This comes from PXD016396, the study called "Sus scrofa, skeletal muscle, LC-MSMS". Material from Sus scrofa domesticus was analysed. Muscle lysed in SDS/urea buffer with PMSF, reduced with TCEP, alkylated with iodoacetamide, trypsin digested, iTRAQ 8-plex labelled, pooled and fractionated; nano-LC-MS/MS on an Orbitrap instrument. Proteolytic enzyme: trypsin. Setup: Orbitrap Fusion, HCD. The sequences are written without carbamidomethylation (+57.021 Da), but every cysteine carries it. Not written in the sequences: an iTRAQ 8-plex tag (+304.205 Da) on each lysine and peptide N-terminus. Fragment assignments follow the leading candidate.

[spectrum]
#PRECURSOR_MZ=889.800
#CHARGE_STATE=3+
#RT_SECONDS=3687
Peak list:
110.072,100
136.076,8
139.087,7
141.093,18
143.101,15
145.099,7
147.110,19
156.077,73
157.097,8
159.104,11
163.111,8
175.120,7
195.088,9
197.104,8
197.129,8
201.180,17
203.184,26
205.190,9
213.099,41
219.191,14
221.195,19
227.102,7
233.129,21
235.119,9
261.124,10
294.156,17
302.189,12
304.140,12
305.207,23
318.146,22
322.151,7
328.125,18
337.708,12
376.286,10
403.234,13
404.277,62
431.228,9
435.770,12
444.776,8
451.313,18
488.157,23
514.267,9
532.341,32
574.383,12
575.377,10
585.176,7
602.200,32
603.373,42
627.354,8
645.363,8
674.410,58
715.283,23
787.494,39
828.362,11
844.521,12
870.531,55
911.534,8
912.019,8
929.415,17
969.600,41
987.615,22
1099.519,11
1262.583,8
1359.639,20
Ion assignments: 156.077 is y(1) +H | 213.099 is y(2) +G | 328.125 is y(3) +D | 488.157 is y(4) +C | 602.200 is y(5) +N | 715.283 is y(6) +L | 828.362 is y(7) +L | 929.415 is y(8) +T | 1099.519 is y(10) +GI | 1262.583 is y(11) +Y | 1359.639 is y(12) +P | 404.277 is b(1) +V | 532.341 is b(2) +Q | 603.373 is b(3) +A | 674.410 is b(4) +A | 787.494 is b(5) +L | 987.615 is b(7) +TV | 195.088 is y(2)-H2O | 585.176 is y(5)-NH3 | 870.531 is b(6)-H2O | 969.600 is b(7)-H2O | 376.286 is a(1) | 575.377 is a(3) | 197.129 is internal-VP | 233.129 is internal-PY-CO | 235.119 is internal-HP | 261.124 is internal-PY | 304.140 is internal-PSH-H2O | 318.146 is internal-PYG | 322.151 is internal-PSH | 431.228 is internal-PYGI | 645.363 is internal-PYGITL | 110.072 is immonium H | 136.076 is immonium Y
Candidates:
1. VQAALTVPSHPYGITLLNCDGH	99%
Modifications: only the fixed ones | Theoretical neutral mass: 2666.3793 Da | Bonds covered: 17 of 21 | Neutral mass: 2666.378 Da | Residues the ladder does not order: T6-V7, P8-H10, G13-I14